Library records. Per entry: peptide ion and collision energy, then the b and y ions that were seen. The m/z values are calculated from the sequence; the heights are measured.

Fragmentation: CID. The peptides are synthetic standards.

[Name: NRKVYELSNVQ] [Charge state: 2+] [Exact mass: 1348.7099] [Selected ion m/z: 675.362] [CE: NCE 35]
246.145 19 y2, 271.151 71 b2, 331.193 8 b5^2, 360.188 16 y3, 395.714 18 b6^2, 399.246 61 b3,
447.220 48 y4, 452.256 89 b7^2, 495.772 56 b8^2, 498.315 281 b4, 540.290 10 y9^2, 552.793 298 b9^2,
560.304 87 y5, 602.328 1000 b10^2, 661.378 149 b5, 689.346 34 y6, 790.421 287 b6, 852.410 36 y7,
903.505 434 b7, 951.478 7 y8, 990.537 129 b8, 1079.573 22 y9, 1104.580 75 b9, 1203.648 57 b10

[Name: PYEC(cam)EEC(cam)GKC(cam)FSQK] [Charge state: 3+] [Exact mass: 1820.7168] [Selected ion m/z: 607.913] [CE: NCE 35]
255.140 1 y4^2, 261.123 107 b2, 275.171 5 y2, 335.155 5 y5^2, 362.203 36 y3, 390.166 75 b3,
399.202 5 y6^2, 427.713 20 y7^2, 507.728 81 y8^2, 509.272 41 y4, 550.197 42 b4, 572.250 93 y9^2,
636.771 36 y10^2, 657.233 17 b10^2, 669.302 104 y5, 679.239 55 b5, 716.786 363 y11^2, 730.768 10 b11^2,
774.284 13 b12^2, 781.308 1000 y12^2, 797.397 16 y6, 808.282 73 b6, 838.313 32 b13^2, 854.419 84 y7,
862.839 795 y13^2, 968.312 21 b7, 1014.450 27 y8, 1025.334 8 b8, 1143.492 11 y9, 1153.429 12 b9,
1272.535 7 y10, 1313.459 1 b10, 1432.565 1 y11, 1460.528 2 b11, 1547.560 1 b12

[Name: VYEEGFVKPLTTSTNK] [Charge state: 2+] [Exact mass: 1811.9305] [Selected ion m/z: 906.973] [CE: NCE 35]
261.156 10 y2, 263.139 13 b2, 362.203 25 y3, 392.182 26 b3, 431.237 12 y8^2, 449.235 45 y4,
495.285 8 y9^2, 521.224 31 b4, 525.269 1 b9^2, 550.283 72 y5, 578.246 41 b5, 618.353 12 y11^2,
632.335 25 b11^2, 646.864 162 y12^2, 651.331 90 y6, 682.858 3 b12^2, 711.385 252 y13^2, 725.314 134 b6,
726.374 36 b13^2, 764.415 28 y7, 775.907 235 y14^2, 824.383 140 b7, 833.920 5 b15^2, 857.438 159 y15^2,
861.468 1000 y8, 952.477 24 b8, 989.563 628 y9, 1049.530 13 b9, 1088.631 364 y10, 1162.614 58 b10,
1235.699 116 y11, 1263.662 39 b11, 1292.721 216 y12, 1364.710 38 b12, 1421.763 73 y13, 1451.742 24 b13,
1550.806 48 y14, 1552.789 34 b14, 1666.832 36 b15, 1713.869 1 y15

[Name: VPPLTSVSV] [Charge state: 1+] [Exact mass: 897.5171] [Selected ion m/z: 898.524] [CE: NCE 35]
294.181 24 b3, 304.187 1 y3, 391.219 125 y4, 407.265 52 b4, 492.266 8 y5, 508.313 63 b5,
595.345 196 b6, 605.350 2 y6, 694.413 1000 b7, 702.403 118 y7, 781.445 217 b8, 799.456 279 y8

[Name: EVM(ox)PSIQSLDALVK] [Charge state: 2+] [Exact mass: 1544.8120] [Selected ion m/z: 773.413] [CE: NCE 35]
229.118 3 b2, 246.181 25 y2, 359.265 72 y3, 373.226 2 y7^2, 376.154 119 b3, 430.302 40 y4,
437.256 1 y8^2, 473.206 3 b4, 537.314 3 y10^2, 545.329 106 y5, 560.238 3 b5, 585.840 343 y11^2,
658.413 44 y6, 673.323 35 b6, 745.445 239 y7, 801.381 24 b7, 873.504 511 y8, 888.413 8 b8,
986.588 91 y9, 1001.497 13 b9, 1073.620 42 y10, 1116.524 14 b10, 1170.673 1000 y11, 1187.561 19 b11,
1300.645 78 b12, 1317.708 18 y12, 1399.714 25 b13, 1416.777 1 y13

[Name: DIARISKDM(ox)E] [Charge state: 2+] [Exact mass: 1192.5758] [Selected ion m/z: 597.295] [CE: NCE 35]
229.118 86 b2, 285.174 2 b5^2, 295.096 214 y2, 300.155 24 b3, 313.129 11 y5^2, 392.737 47 b7^2,
410.123 183 y3, 447.721 41 y7^2, 450.251 340 b8^2, 456.257 300 b4, 483.240 813 y8^2, 523.769 231 b9^2,
538.218 197 y4, 539.782 1000 y9^2, 569.341 285 b5, 625.250 197 y5, 656.373 408 b6, 738.334 156 y6,
784.468 977 b7, 894.435 53 y7, 899.495 676 b8, 965.472 306 y8, 1046.530 11 b9, 1078.556 1 y9

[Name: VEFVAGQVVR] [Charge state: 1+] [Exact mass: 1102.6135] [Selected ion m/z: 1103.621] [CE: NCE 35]
376.187 18 b3, 475.255 29 b4, 501.314 42 y4, 546.292 32 b5, 558.336 51 y5, 603.314 26 b6,
629.373 41 y6, 728.441 21 y7, 731.372 62 b7, 830.441 72 b8, 875.510 1000 y8, 929.509 34 b9,
1004.552 10 y9

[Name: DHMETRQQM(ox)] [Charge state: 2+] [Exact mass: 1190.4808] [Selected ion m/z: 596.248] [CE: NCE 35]
253.093 557 b2, 294.112 67 y2, 384.134 110 b3, 422.170 69 y3, 513.725 292 b8^2, 538.734 402 y8^2,
578.271 1000 y4, 679.319 190 y5, 770.325 60 b6, 808.362 242 y6, 898.384 39 b7, 939.402 419 y7,
1026.442 68 b8

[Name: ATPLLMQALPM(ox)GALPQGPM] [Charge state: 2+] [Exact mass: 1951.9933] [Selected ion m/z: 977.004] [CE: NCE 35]
304.133 10 y3, 383.229 5 b4, 432.191 2 y4, 496.313 18 b5, 529.244 260 y5, 627.353 26 b6,
642.328 82 y6, 713.365 4 y7, 755.412 26 b7, 770.387 15 y8, 826.449 98 b8, 917.422 8 y9,
939.533 587 b9, 1014.475 1000 y10, 1036.586 4 b10, 1127.559 125 y11, 1183.621 14 b11, 1198.596 39 y12,
1240.643 4 b12, 1311.680 72 b13, 1326.654 54 y13, 1424.764 256 b14, 1457.695 28 y14, 1521.817 1 b15,
1570.779 10 y15, 1649.875 20 b16, 1706.897 16 b17

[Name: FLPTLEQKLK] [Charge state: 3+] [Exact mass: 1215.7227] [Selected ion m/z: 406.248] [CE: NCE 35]
147.113 1 y1, 194.650 1 y3^2, 258.679 2 y4^2, 260.197 4 y2, 261.160 121 b2, 323.200 1 y5^2,
358.213 1 b3, 379.742 1 y6^2, 388.292 2 y3, 430.266 3 y7^2, 459.260 1 b4, 478.792 1000 y8^2,
479.274 1000 b8^2, 516.350 1 y4, 535.334 8 y9^2, 572.344 1 b5, 645.393 1 y5, 701.387 1 b6,
758.477 1 y6, 829.445 1 b7, 859.525 1 y7, 957.540 1 b8

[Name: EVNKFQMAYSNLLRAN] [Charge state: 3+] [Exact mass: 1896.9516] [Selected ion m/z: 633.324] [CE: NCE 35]
204.098 53 y2, 229.118 20 b2, 236.132 3 b4^2, 237.145 2 y4^2, 309.666 3 b5^2, 343.161 79 b3,
360.199 284 y3, 394.225 40 y7^2, 439.215 44 b7^2, 471.256 38 b4, 473.283 667 y4, 474.734 241 b8^2,
475.756 93 y8^2, 511.275 56 y9^2, 556.266 171 b9^2, 576.795 181 y10^2, 586.367 138 y5, 599.782 108 b10^2,
618.325 163 b5, 656.803 81 b11^2, 700.410 169 y6, 713.345 1000 b12^2, 714.359 273 y12^2, 746.383 46 b6,
769.887 273 b13^2, 778.406 58 y13^2, 787.442 186 y7, 835.428 182 y14^2, 847.938 951 b14^2, 877.424 58 b7,
883.456 877 b15^2, 948.461 96 b8, 950.505 115 y8, 1021.543 30 y9, 1111.524 45 b9, 1152.583 9 y10,
1198.556 11 b10, 1312.599 3 b11

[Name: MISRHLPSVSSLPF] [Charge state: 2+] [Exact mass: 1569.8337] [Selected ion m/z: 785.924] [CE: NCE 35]
245.132 12 b2, 263.139 362 y2, 332.164 20 b3, 376.223 46 y3, 418.234 17 b7^2, 461.750 23 b8^2,
463.255 17 y4, 488.265 45 b4, 511.284 76 b9^2, 542.295 26 y10^2, 550.287 54 y5, 554.800 131 b10^2,
598.316 243 b11^2, 620.346 24 y11^2, 625.324 126 b5, 649.356 41 y6, 654.858 533 b12^2, 663.862 74 y12^2,
703.385 222 b13^2, 720.404 100 y13^2, 736.388 44 y7, 738.408 1000 b6, 833.440 574 y8, 835.461 45 b7,
922.493 27 b8, 946.524 71 y9, 1021.561 306 b9, 1083.583 34 y10, 1108.593 52 b10, 1195.625 40 b11,
1239.684 15 y11, 1308.709 925 b12, 1326.716 13 y12, 1405.762 3 b13